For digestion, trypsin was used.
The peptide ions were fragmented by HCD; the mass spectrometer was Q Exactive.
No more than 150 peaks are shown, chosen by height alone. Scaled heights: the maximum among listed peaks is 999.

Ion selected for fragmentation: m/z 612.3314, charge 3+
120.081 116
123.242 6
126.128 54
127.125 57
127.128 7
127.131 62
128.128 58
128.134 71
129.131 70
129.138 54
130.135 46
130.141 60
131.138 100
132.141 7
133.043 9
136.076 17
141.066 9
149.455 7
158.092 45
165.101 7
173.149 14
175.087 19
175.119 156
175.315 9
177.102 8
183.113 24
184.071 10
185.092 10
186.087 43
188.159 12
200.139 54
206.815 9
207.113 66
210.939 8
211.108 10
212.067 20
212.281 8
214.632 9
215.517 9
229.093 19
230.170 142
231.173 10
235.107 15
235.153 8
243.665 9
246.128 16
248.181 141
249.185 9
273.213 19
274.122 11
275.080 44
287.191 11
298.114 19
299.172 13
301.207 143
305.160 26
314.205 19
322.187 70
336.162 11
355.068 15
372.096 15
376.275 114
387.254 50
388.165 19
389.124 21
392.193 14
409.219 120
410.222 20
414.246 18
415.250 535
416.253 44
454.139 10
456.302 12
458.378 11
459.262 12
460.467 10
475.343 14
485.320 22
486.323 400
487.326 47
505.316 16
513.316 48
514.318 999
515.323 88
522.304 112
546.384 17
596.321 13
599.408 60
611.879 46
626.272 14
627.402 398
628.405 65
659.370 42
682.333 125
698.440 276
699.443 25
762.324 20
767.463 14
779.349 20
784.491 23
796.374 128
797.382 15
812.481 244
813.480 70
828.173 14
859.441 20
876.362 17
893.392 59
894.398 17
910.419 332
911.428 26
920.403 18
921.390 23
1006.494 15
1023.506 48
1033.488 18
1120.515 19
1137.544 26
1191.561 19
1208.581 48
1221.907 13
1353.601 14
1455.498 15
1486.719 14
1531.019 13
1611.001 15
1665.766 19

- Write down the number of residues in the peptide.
  It has 14 residues.

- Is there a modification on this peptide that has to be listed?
  Yes. The peptide carries the following: a TMT 6/10/11-plex tag on the N-terminus and carbamidomethylation on C10.

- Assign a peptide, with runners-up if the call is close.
  [+229.1629]-ANVIANINNC[+57.0215]LSFR
Confidence: 99%
Next best: nothing close

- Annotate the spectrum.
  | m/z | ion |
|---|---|
| 120.081 | immonium F |
| 126.128 | reporter ion |
| 127.125 | reporter ion |
| 127.128 | reporter ion |
| 127.131 | reporter ion |
| 128.128 | reporter ion |
| 128.134 | reporter ion |
| 129.131 | reporter ion |
| 129.138 | reporter ion |
| 130.135 | reporter ion |
| 130.141 | reporter ion |
| 131.138 | reporter ion |
| 132.141 | reporter ion+i |
| 133.043 | immonium C(cam) |
| 158.092 | y1-NH3 |
| 175.119 | y1 |
| 186.087 | internal AN |
| 207.113 | internal SF-CO |
| 229.093 | internal NN |
| 230.170 | whole tag |
| 231.173 | whole tag+i |
| 235.107 | internal SF |
| 246.128 | internal C[+57.0215]L-CO |
| 273.213 | a1 |
| 274.122 | internal C[+57.0215]L |
| 275.080 | internal NC[+57.0215] |
| 299.172 | internal IAN |
| 301.207 | b1 |
| 305.160 | y2-NH3 |
| 322.187 | y2 |
| 387.254 | a2 |
| 388.165 | internal NC[+57.0215]L |
| 389.124 | internal NNC[+57.0215] |
| 392.193 | y3-NH3 |
| 409.219 | y3 |
| 410.222 | y3+i |
| 415.250 | b2 |
| 416.253 | b2+i |
| 486.323 | a3 |
| 487.326 | a3+i |
| 514.318 | b3 |
| 515.323 | b3+i |
| 522.304 | y4 |
| 599.408 | a4 |
| 627.402 | b4 |
| 628.405 | b4+i |
| 682.333 | y5 |
| 698.440 | b5 |
| 699.443 | b5+i |
| 779.349 | y6-NH3 |
| 784.491 | a6 |
| 796.374 | y6 |
| 797.382 | y6+i |
| 812.481 | b6 |
| 813.480 | b6+i |
| 893.392 | y7-NH3 |
| 894.398 | y7-NH3+i |
| 910.419 | y7 |
| 911.428 | y7+i |
| 1023.506 | y8 |
| 1120.515 | y9-NH3 |
| 1137.544 | y9 |
| 1191.561 | y10-NH3 |
| 1208.581 | y10 |

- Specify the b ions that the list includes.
  b1, b2, b3, b4, b5 and b6.

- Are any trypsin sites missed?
  Zero missed sites.

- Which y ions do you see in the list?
  y1, y2, y3, y4, y5, y6, y7, y8, y9 and y10.